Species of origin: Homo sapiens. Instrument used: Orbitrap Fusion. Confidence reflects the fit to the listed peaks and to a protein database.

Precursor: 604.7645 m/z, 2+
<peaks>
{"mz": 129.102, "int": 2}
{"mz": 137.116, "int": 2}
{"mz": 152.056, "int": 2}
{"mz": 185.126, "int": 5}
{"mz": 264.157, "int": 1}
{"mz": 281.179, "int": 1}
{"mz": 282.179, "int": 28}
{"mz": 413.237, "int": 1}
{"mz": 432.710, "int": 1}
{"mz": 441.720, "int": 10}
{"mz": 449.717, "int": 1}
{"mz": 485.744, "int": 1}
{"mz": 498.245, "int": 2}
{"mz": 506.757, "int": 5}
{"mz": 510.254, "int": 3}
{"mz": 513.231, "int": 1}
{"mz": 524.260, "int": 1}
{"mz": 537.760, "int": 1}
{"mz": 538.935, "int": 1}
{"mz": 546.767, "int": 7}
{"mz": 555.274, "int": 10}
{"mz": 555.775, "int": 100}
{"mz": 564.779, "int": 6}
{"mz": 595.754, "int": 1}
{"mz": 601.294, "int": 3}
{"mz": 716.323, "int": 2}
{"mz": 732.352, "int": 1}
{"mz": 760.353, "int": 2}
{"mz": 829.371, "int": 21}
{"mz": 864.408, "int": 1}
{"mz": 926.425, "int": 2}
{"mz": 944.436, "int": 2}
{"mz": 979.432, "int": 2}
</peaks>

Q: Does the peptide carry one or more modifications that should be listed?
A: Yes. Modification(s): a heavy SILAC label on R3, phosphorylation on S7 and a heavy SILAC label on R9.

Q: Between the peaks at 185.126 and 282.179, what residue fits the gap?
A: They sit 97.053 apart, and that matches proline (P) (residue mass 97.053).

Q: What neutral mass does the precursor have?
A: The value is 1207.514 Da, the product of (m/z − 1.00728) and 2.

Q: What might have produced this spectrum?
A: IDR[Label:13C(6)15N(4)]DSYS[Phospho]PR[Label:13C(6)15N(4)]
Posterior probability: 98%

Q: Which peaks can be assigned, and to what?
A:
y1 185.126
y2 282.179
y7-98^2 441.720
b4 510.254
parent-98^2 555.775
parent-18^2 595.754
y5-98 601.294
y6-98 716.323
a6 732.352
b6 760.353
b7-98 829.371
b8-98 926.425

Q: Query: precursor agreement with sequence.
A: Calculated m/z: 604.7642; error: +0.6 ppm.

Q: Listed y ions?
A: y1 and y2.

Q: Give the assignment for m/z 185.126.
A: Ion y1 is the peak at m/z 185.126: the last residue (R), charge 1+.